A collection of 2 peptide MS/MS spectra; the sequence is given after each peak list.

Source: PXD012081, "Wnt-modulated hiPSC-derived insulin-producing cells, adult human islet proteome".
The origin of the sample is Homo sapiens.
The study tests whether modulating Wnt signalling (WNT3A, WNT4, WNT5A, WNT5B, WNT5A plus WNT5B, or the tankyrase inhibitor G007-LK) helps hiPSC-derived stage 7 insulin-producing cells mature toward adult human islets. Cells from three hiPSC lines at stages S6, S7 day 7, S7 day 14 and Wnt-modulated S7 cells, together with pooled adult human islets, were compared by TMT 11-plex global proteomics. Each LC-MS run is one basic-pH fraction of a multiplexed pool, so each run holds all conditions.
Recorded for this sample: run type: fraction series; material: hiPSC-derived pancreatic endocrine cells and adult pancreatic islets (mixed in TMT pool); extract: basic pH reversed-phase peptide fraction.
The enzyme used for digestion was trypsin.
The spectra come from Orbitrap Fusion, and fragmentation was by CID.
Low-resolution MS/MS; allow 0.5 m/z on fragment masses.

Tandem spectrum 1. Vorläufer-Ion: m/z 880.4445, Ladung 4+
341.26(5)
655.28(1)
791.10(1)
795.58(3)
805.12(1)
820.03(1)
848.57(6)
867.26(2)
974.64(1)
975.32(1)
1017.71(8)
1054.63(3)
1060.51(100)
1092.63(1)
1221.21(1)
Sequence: (+229.16)-QHQDMPAPRPPGPRPAPPQQEGPPEQQPPQ, 0.90
Annotation: 341.26 [y3], 867.26 [b22+++], 1017.71 [b26+++ or y19++], 1060.51 [b27+++]

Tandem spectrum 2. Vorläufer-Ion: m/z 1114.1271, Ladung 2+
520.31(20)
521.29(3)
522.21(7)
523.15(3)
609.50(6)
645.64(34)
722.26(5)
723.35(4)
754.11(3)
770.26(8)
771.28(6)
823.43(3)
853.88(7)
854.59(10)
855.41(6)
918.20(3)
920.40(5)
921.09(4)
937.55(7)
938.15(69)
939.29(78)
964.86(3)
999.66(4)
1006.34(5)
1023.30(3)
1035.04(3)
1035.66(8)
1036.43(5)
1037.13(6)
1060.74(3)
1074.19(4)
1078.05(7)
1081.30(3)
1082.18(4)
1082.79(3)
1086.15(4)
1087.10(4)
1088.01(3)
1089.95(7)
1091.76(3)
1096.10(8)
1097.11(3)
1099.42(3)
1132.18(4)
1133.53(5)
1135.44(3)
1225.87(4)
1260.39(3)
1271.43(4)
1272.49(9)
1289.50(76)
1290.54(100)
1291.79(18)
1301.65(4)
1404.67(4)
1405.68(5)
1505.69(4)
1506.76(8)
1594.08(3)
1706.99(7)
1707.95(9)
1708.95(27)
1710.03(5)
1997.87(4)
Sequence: (+229.16)-YESLTDPSK(+229.16)LDSGK(+229.16), 0.99
Annotation: 520.31 [y3], 521.29 [y3 isotope], 522.21 [b2], 645.64 [y8++], 722.26 [b4], 823.43 [b5], 854.59 [b11++], 920.40 [b6-H2O], 938.15 [b6], 1035.66 [b7], 1289.50 [y8], 1404.67 [y9], 1707.95 [b11]